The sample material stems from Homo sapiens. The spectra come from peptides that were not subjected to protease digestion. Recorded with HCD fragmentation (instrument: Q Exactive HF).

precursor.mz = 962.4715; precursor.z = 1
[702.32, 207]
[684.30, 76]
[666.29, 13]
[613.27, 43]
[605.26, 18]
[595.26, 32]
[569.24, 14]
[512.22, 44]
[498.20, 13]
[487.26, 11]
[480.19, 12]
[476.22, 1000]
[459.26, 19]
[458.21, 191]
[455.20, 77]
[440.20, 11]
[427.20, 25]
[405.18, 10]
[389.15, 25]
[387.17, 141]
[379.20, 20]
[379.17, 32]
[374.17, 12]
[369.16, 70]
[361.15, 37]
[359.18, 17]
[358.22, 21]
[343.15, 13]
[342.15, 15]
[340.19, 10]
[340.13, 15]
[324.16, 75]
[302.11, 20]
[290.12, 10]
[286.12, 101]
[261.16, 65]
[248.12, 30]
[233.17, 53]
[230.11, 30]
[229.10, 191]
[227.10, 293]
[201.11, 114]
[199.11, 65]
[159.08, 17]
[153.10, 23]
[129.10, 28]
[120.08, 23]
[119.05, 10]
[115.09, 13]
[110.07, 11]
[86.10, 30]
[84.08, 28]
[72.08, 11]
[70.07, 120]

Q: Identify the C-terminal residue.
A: That is alanine (A).

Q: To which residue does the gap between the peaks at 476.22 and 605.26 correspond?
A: Measured gap 129.04 versus residue mass 129.04: a match to glutamate (E).

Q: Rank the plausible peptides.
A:
  FLPEPMGTA (confidence 99%)

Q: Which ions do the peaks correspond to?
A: y5 at 476.22, internal-PE at 227.10, y7 at 702.32, y5-H2O at 458.21, internal-PM at 229.10, internal-PMGT at 387.17, imm P at 70.07, internal-PM-CO at 201.11, internal-PMG at 286.12, internal-PEPM at 455.20, y7-H2O at 684.30, internal-PEP at 324.16, internal-PE-CO at 199.11, b2 at 261.16, a2 at 233.17, internal-PEPMG at 512.22, internal-PEPMGT at 613.27, y4-H2O at 361.15, y4 at 379.17, y3-H2O at 230.11, imm L/I at 86.10, y3 at 248.12, imm F at 120.08, b3 at 358.22, a4 at 459.26, y6 at 605.26, internal-GT at 159.08, b4 at 487.26, internal-LPE at 340.19, internal-MGT at 290.12

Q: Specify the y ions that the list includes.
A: y3, y4, y5, y6 and y7.

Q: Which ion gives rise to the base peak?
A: The peak at m/z 476.22 is y5: the last 5 residues (PMGTA), charge 1+.

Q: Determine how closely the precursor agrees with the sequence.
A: Compared with the calculated m/z (962.4652), the error amounts to +6.6 ppm.